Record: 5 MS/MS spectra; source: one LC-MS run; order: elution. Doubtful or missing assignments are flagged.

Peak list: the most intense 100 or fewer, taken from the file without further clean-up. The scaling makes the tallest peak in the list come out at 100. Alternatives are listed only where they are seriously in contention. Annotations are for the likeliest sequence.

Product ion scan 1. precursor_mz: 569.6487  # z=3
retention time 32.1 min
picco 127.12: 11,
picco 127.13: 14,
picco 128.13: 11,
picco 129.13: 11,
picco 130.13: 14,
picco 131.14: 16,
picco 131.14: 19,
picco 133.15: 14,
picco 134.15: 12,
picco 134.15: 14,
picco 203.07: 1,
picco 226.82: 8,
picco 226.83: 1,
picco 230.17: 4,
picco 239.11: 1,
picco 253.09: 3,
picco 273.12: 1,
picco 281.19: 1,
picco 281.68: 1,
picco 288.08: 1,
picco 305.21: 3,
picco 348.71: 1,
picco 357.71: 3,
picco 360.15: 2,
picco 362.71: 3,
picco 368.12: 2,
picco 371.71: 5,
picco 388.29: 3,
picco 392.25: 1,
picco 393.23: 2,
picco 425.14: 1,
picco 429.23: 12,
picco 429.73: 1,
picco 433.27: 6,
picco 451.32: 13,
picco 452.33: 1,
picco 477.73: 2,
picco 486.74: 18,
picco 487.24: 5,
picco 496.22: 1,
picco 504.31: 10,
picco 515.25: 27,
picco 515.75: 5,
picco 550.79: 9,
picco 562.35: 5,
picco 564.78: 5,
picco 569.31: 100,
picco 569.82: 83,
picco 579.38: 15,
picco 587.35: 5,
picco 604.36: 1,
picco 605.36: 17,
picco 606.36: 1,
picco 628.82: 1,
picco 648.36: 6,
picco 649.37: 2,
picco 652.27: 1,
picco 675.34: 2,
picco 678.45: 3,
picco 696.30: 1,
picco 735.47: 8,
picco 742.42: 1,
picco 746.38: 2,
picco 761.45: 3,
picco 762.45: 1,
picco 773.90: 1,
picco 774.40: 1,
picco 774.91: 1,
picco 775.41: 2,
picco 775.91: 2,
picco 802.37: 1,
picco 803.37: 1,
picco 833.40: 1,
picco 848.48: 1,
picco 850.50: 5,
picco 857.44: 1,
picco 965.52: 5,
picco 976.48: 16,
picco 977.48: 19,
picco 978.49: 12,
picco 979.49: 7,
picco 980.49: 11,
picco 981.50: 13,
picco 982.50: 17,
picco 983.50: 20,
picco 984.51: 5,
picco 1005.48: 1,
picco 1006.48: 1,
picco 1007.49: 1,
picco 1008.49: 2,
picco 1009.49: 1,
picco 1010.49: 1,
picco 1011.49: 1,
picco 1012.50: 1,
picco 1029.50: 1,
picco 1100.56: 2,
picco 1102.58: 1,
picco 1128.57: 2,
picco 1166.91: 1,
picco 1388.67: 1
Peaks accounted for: reporter ion 127.12; reporter ion 127.13; reporter ion 128.13; reporter ion 129.13; reporter ion 130.13; reporter ion 131.14; reporter ion 131.14; reporter ion 133.15; reporter ion 134.15; reporter ion 134.15; internal TH 239.11; internal HD 253.09; y2-NH3 2+ 281.68; internal DDG 288.08; intact tag 305.21; b4-H2O 2+ 362.71; internal HDD 368.12; b4 2+ 371.71; internal HDDG 425.14; b5 2+ 429.23; b5 2+ M+1 429.73; b1 433.27; y1 451.32; y1 M+1 452.33; b6-H2O 2+ 477.73; b6 2+ 486.74; b6 2+ M+1 487.24; b2 504.31; b7 2+ 515.25; b7 2+ M+1 515.75; y2-NH3 562.35; b8 2+ 564.78; y2 579.38; b3-H2O 587.35; b3 605.36; b3 M+1 606.36; b9 2+ 628.82; y3 678.45; y4 735.47; b4 742.42; y5 850.50; b5 857.44; y6 965.52; b7-H2O 1011.49; b7-H2O M+1 1012.50; b7 1029.50; a8 1100.56; y7 1102.58; b8 1128.57
Matches:
1) [TMTpro]-QATHDDGVQK[TMTpro]	99%

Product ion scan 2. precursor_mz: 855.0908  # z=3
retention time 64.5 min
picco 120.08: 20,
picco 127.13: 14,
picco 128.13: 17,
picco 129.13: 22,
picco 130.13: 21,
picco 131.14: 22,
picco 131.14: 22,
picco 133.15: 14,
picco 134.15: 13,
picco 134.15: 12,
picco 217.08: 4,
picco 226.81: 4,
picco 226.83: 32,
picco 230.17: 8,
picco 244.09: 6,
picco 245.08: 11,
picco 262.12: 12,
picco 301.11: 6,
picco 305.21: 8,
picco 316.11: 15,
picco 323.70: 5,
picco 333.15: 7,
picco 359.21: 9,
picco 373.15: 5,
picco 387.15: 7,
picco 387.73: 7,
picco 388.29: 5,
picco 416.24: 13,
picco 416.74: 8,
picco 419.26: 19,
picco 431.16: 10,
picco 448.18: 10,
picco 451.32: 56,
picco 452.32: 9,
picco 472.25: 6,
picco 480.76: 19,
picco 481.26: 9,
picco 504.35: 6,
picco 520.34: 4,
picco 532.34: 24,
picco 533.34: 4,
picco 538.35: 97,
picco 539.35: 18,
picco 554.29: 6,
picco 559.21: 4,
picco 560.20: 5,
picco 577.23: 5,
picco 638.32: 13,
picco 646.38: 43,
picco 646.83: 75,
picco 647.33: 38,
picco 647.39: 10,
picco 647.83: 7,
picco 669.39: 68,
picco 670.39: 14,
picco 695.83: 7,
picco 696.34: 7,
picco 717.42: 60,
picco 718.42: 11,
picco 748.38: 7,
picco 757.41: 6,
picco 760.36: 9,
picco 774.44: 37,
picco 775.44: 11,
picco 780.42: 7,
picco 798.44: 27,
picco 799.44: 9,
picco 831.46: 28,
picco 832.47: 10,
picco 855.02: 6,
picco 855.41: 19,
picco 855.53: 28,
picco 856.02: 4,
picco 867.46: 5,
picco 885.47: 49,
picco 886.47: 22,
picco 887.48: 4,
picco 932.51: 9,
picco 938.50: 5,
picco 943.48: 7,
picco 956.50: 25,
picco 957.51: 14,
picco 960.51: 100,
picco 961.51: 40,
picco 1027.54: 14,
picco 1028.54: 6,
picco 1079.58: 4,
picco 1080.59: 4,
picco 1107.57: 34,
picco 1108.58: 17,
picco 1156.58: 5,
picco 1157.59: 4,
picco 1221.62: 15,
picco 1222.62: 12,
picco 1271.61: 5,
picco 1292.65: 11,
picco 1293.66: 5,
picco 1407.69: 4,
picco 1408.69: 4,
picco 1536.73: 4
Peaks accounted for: immonium F 120.08; reporter ion 127.13; reporter ion 128.13; reporter ion 129.13; reporter ion 130.13; reporter ion 131.14; reporter ion 131.14; reporter ion 133.15; reporter ion 134.15; reporter ion 134.15; internal SE 217.08; internal GGE 244.09; internal DE 245.08; internal FN 262.12; internal NAD 301.11; intact tag 305.21; internal ADE 316.11; internal FNA 333.15; internal ADEA 387.15; b1 419.26; internal GEFN 448.18; y1 451.32; y1 M+1 452.32; a2 504.35; y2-H2O 520.34; b2 532.34; b2 M+1 533.34; y2 538.35; y2 M+1 539.35; b3 646.38; b3 M+1 647.39; y3 669.39; y3 M+1 670.39; b4 717.42; b4 M+1 718.42; b5-NH3 757.41; b5 774.44; b5 M+1 775.44; y4-H2O 780.42; y4 798.44; y4 M+1 799.44; b6 831.46; b6 M+1 832.47; y5-H2O 867.46; y5 885.47; y5 M+1 886.47; y5 M+2 887.48; a7 932.51; y6-H2O 938.50; b7-NH3 943.48; y6 956.50; y6 M+1 957.51; b7 960.51; b7 M+1 961.51; y7 1027.54; y7 M+1 1028.54; a8 1079.58; a8 M+1 1080.59; b8 1107.57; b8 M+1 1108.58; y8 1156.58; y8 M+1 1157.59; b9 1221.62; b9 M+1 1222.62; y9 1271.61; b10 1292.65; b10 M+1 1293.66; b11 1407.69; b11 M+1 1408.69; b12 1536.73
Matches:
1) [TMTpro]-NINAGGEFNADEAASEMSK[TMTpro]	99%

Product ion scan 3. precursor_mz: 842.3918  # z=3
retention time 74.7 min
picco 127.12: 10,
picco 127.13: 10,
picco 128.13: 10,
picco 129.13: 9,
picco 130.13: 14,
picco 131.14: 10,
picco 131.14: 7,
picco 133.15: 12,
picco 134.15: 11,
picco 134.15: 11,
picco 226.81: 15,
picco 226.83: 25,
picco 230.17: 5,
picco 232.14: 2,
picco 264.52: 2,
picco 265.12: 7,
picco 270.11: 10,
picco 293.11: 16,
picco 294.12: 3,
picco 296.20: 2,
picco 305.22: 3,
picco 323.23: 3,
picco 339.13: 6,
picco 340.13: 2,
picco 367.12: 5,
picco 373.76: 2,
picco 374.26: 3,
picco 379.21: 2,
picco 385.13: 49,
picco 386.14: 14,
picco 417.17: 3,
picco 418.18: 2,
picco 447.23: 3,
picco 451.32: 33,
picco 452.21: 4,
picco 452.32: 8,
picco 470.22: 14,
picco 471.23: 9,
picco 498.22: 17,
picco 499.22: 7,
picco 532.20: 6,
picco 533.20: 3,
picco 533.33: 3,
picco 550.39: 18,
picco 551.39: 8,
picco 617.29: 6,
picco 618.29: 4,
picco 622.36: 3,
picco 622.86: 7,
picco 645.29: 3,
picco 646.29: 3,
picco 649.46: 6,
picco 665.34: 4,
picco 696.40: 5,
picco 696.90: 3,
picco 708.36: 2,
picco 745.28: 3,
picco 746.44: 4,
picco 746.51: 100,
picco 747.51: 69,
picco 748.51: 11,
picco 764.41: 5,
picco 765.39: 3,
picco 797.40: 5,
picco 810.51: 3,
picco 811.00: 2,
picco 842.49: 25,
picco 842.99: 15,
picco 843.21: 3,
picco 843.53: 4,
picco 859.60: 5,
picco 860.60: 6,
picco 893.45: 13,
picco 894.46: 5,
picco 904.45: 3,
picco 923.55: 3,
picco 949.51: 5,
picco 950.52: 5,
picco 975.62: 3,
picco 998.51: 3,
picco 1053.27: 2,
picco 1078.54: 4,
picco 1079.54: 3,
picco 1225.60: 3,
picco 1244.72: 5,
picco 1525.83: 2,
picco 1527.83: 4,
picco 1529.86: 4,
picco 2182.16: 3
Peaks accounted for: reporter ion 127.12; reporter ion 127.13; reporter ion 128.13; reporter ion 129.13; reporter ion 130.13; reporter ion 131.14; reporter ion 131.14; reporter ion 133.15; reporter ion 134.15; reporter ion 134.15; y2 232.14; intact tag 305.22; y3 379.21; y8 2+ 447.23; b4 665.34; y6 708.36; b5 764.41; y7 765.39; b6 893.45; b6 M+1 894.46; y10 1078.54; y10 M+1 1079.54; y11 1225.60
Matches:
1) [TMTpro]-SGDTVEM[Oxidation]EMFNAQGESIFGR	45%
2) [TMTpro]-SGDTVEMEM[Oxidation]FNAQGESIFGR	45%

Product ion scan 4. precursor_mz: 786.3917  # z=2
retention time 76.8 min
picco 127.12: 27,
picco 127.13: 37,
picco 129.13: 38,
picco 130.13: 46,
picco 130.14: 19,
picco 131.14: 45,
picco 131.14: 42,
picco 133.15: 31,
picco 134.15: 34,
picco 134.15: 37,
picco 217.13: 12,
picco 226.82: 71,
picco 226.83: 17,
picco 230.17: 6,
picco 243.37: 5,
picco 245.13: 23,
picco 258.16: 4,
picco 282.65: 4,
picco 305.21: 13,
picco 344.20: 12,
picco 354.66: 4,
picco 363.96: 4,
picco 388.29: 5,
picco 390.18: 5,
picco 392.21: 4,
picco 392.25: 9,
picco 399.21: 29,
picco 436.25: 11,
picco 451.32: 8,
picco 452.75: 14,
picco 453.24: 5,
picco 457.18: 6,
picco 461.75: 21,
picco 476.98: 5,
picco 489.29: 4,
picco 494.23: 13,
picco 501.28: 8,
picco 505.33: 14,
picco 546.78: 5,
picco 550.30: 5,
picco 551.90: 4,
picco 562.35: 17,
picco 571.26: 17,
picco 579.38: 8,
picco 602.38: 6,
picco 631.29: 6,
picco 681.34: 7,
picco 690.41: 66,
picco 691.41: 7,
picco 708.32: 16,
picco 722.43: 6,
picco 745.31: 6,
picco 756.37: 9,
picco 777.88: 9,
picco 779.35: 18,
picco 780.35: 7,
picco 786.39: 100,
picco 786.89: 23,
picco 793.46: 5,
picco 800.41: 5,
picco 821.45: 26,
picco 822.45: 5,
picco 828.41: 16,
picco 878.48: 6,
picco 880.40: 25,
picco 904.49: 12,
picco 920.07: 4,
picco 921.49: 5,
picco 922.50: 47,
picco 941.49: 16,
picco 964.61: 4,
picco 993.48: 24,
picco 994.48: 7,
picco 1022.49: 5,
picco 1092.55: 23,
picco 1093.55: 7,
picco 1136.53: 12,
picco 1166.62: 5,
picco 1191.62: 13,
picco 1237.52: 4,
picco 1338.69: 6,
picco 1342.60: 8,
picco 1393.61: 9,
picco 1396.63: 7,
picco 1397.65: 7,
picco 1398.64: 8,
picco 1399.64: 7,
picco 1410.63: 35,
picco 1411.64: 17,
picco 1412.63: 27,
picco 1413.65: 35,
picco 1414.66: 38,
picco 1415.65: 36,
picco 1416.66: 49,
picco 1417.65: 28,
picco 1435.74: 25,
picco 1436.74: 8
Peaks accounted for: reporter ion 127.12; reporter ion 127.13; reporter ion 129.13; reporter ion 130.13; reporter ion 130.14; reporter ion 131.14; reporter ion 131.14; reporter ion 133.15; reporter ion 134.15; reporter ion 134.15; intact tag 305.21; b1 436.25; y4 494.23; b2 550.30; y5 631.29; b3 681.34; p-NH3 2+ 777.88; p 2+ 786.39; p 2+ M+1 786.89; a4 800.41; b4 828.41; b5 941.49; y8 1022.49; y9 1136.53; b9 1397.65
Matches:
1) [TMTpro]-MNMFLHGFDR	90%
Probable second peptide in the scan: [TMTpro]-SLGQMTPFVVLTAHGDHSR, 3+, precursor 786.41. Ions: y3 399.21; b2 505.33; b3 562.35; y5 571.26; b4 690.41; y6 708.32; y7 779.35; b5 821.45; y8 880.40; b6 922.50; y9 993.48; y10 1092.55; b8 1166.62; y11 1191.62; y12 1338.69; y13 1435.74

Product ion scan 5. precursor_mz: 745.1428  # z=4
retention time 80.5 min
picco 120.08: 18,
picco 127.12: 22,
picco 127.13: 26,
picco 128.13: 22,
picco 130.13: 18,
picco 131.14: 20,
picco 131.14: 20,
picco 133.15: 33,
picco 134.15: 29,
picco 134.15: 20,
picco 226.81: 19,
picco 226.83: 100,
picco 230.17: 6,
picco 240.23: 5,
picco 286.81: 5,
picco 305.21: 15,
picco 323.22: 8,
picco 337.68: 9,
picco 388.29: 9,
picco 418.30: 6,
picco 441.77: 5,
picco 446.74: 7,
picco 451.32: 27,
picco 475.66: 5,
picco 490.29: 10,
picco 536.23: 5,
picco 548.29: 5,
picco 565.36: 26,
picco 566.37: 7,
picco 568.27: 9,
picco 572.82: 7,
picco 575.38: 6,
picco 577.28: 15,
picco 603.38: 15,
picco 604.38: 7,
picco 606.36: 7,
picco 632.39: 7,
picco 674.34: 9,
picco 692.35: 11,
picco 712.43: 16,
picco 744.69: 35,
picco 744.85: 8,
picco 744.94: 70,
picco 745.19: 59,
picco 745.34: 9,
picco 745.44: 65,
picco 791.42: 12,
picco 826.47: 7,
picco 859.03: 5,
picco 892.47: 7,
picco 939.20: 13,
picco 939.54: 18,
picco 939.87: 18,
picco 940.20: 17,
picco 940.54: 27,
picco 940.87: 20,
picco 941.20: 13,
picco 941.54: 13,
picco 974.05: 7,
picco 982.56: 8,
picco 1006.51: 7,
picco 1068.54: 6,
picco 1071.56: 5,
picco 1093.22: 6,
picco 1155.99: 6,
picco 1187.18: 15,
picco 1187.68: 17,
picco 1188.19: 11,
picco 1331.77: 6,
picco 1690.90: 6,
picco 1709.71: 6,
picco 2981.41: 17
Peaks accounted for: immonium F 120.08; reporter ion 127.12; reporter ion 127.13; reporter ion 128.13; reporter ion 130.13; reporter ion 131.14; reporter ion 131.14; reporter ion 133.15; reporter ion 134.15; reporter ion 134.15; intact tag 305.21; y1 451.32; b2 548.29; y2 565.36; y2 M+1 566.37; b4-H2O 674.34; b4 692.35; y3 712.43; b5 791.42; y4 826.47; b6 892.47; b7 1006.51
Matches:
1) [TMTpro]-NEGSVTNM[Oxidation]IQQLNSLTTNFNK[TMTpro]	90%

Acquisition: The sample was obtained from Bdellovibrio bacteriovorus HD100. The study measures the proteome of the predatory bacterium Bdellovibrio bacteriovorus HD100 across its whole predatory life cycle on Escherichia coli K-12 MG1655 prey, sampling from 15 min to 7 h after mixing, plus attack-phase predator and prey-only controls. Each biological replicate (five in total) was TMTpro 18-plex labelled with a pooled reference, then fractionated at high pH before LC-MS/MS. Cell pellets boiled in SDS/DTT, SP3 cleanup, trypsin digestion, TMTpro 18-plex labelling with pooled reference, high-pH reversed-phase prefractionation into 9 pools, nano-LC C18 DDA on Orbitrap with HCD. Sample details: strain: HD100 and K-12 MG1655; material: cell pellet; genotype: wild type; medium: Ca/HEPES buffer. Proteins were digested with trypsin. Acquisition instrument: Orbitrap Fusion Lumos.